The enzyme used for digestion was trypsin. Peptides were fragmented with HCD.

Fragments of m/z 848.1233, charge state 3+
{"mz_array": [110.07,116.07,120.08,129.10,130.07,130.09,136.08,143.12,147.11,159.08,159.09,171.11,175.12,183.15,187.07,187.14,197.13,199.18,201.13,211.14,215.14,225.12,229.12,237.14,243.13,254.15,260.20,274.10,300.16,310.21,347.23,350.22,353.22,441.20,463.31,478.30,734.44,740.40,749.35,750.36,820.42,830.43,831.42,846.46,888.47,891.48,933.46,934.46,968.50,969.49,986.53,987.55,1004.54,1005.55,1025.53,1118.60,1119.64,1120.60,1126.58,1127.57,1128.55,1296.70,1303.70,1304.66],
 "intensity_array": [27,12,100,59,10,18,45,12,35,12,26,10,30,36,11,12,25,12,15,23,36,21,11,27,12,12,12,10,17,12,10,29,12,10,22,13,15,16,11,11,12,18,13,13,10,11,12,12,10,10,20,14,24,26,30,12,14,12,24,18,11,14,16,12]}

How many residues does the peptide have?
A total of 23 residues.

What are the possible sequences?
VHILPIDDTIEGLTGDLFDAFLK
Match confidence: 99%

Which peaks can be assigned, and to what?
110.07	imm. H
120.08	imm. F
129.10	y1-18
130.09	y1-17
147.11	y1
237.14	b2
260.20	y2
274.10	internal TGD
300.16	internal IEG
350.22	b3
441.20	internal PIDD
463.31	b4
478.30	y4
740.40	y6
820.42	y15^2+
968.50	y8
986.53	b9-18
1004.54	b9
1005.55	b9 isotope
1025.53	y9
1126.58	y10
1296.70	y12
1303.70	b12

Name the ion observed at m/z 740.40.
Peak m/z 740.40 -> y6: the last 6 residues (FDAFLK), charge 1+.

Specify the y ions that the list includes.
y1, y2, y4, y6, y8, y9, y10, y12 and y15.